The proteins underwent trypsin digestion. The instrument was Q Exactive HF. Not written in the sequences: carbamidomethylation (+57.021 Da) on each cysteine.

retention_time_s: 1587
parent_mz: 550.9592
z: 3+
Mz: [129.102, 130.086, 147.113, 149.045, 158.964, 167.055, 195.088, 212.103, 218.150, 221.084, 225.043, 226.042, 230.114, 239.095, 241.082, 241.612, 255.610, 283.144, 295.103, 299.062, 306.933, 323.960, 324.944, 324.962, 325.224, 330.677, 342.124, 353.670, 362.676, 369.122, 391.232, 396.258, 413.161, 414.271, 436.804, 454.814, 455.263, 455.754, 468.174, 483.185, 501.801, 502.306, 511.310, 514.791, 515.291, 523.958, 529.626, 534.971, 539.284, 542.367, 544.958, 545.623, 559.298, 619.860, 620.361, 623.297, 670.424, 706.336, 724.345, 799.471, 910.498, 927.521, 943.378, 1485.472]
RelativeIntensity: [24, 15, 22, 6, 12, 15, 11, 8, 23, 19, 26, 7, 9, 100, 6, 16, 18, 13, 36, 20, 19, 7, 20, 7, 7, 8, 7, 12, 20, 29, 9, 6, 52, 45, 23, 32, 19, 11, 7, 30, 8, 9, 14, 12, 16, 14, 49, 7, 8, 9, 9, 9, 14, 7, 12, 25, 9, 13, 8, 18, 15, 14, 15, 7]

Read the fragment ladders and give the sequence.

Neutral precursor mass: 1649.856 Da, from m/z 550.9592 at charge 3+.

Start at 19.018 (water plus a proton) and follow the y series from the C-terminus:
y1 147.113: +128.095 = K
y2 218.150: +71.037 = A
y4 414.271: +196.121 = a gap that could be P + V
y5 542.367: +128.096 = K
y6 670.424: +128.057 = Q
y7 799.471: +129.047 = E
y8 927.521: +128.050 = Q
Last y -> MH+ (whole peptide): 723.34 = a gap, left open

Reading the b ions from the N-terminus, with a proton (1.007) as the start:
b2 195.088: +194.081 = a gap that could be G + H
b3 342.124: +147.036 = M(+15.99)
b4 413.161: +71.037 = A
b6 623.297: +210.136 = a gap that could be L/I + P
b7 724.345: +101.048 = T

These steps get as far as <194.081>M[Oxidation]A<210.136>TQEQK<196.121>AK, leaving the gaps open.

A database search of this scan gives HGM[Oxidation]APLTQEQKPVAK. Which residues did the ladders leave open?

- HG: calculated 194.080, observed 194.081
- PL: calculated 210.137, observed 210.136
- PV: calculated 196.121, observed 196.121
Whole peptide: calculated 1649.856 Da, measured 1649.856.

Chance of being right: 99%
Peak labels:
413.161  b4
529.626  precursor-CH4SO+++
414.271  y4
623.297  b6
129.102  y1-H2O
218.150  y2
147.113  y1
362.676  b7++
455.263  y8-H2O++
255.610  b5++
799.471  y7
130.086  y1-NH3
910.498  y8-NH3
559.298  b6-CH4SO
927.521  y8
706.336  b7-H2O
514.791  y9++
353.670  b7-H2O++
455.754  y8-NH3++
195.088  b2
542.367  y5
670.424  y6
391.232  y7-H2O++
544.958  precursor-H2O+++
724.345  b7
342.124  b3
619.860  y11++
325.224  internal KPV
396.258  y4-H2O